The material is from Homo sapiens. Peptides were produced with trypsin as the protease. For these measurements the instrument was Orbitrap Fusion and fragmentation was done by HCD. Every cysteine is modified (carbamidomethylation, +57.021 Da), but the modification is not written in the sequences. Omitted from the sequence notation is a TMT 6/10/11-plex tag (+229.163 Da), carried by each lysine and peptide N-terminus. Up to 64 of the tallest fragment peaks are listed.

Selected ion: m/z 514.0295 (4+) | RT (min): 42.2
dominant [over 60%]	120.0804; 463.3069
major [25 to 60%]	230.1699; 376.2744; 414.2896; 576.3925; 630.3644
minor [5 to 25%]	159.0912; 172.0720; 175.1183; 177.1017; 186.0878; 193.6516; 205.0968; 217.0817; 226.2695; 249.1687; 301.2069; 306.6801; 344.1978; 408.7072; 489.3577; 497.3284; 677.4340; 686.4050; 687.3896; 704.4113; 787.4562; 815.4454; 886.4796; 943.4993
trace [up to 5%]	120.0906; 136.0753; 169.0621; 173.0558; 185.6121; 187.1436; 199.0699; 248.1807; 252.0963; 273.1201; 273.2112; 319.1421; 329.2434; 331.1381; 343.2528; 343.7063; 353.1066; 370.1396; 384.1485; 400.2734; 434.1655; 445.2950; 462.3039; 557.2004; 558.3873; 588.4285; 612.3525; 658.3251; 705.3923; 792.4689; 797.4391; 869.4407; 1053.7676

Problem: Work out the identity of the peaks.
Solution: {"463.3069": "y2", "120.0804": "immonium F", "376.2744": "y1", "414.2896": "b2", "630.3644": "b4", "230.1699": "intact tag", "576.3925": "y3", "687.3896": "b5", "301.2069": "b1", "177.1017": "internal-GF-CO", "815.4454": "b6", "172.0720": "internal-GN", "943.4993": "b8", "205.0968": "internal-GF", "677.4340": "y4", "217.0817": "internal-TD", "497.3284": "b3-H2O", "186.0878": "internal-GQ", "886.4796": "b7", "797.4391": "b6-H2O", "558.3873": "y3-H2O", "173.0558": "internal-DG", "445.2950": "y2-H2O", "792.4689": "y5", "273.2112": "a1", "319.1421": "internal-FGN", "199.0699": "internal-TD-H2O", "612.3525": "b4-H2O", "434.1655": "internal-FGND"}

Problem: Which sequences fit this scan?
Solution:
1) AITDGQAGFGNDTLSK [99%]

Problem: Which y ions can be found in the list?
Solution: y1, y2, y3, y4 and y5.